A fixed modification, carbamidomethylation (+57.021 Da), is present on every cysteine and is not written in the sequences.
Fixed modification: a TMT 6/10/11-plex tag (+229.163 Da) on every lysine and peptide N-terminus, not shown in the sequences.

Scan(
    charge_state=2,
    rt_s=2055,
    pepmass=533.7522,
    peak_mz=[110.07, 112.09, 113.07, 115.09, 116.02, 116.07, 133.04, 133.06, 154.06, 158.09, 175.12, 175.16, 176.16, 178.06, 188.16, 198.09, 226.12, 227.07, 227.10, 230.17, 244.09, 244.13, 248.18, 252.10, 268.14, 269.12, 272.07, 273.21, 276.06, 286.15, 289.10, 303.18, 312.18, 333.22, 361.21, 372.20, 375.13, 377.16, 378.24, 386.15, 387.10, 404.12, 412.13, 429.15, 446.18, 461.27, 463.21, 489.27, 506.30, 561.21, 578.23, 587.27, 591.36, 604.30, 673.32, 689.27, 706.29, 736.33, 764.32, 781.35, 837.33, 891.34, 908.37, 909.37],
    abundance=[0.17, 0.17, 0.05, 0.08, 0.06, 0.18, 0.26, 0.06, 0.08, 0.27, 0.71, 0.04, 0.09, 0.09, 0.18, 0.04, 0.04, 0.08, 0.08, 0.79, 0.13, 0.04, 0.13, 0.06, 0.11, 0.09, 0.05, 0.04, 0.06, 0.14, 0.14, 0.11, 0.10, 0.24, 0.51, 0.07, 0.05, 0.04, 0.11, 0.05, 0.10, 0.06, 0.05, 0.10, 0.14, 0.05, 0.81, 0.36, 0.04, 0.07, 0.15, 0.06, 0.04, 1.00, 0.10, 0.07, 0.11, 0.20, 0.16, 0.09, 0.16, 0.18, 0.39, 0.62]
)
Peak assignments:
* 175.12 = y1
* 303.18 = y3
* 463.21 = y4
* 578.23 = y5
* 706.29 = y7
* 361.21 = b1
* 489.27 = b3
* 604.30 = b4
* 764.32 = b5
* 158.09 = y1-NH3
* 286.15 = y3-NH3
* 446.18 = y4-NH3
* 561.21 = y5-NH3
* 689.27 = y7-NH3
* 587.27 = b4-NH3
* 333.22 = a1
* 461.27 = a3
* 736.33 = a5
* 244.09 = internal AGN(+0.98)
* 276.06 = internal N(+0.98)C
* 289.10 = internal CGA
* 404.12 = internal AGN(+0.98)C
* 112.09 = R-NH3 immonium
* 133.04 = C(cam) immonium
* 230.17 = whole tag
Suggested sequence: MAGN(+0.98)CGAR
How sure: 98%
Other contenders: nothing close
Molecular formula: C38[13C]4H72N13[15N]O14S2 | Intensity explained: 62% | Bonds covered: 5 of 7 | From protein: Interleukin-1 receptor-associated kinase 3 (IRAK3, Q9Y616) | Residues whose order the peaks leave open: A2-G3, G6-A7

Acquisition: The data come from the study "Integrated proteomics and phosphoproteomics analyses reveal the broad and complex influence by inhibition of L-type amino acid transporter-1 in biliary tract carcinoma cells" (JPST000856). The sample material stems from Homo sapiens. Sample details: strain: KKU-213; material: biliary tract cancer cells; extract: whole proteome. Cleavage enzyme: trypsin. The instrument used was Q Exactive.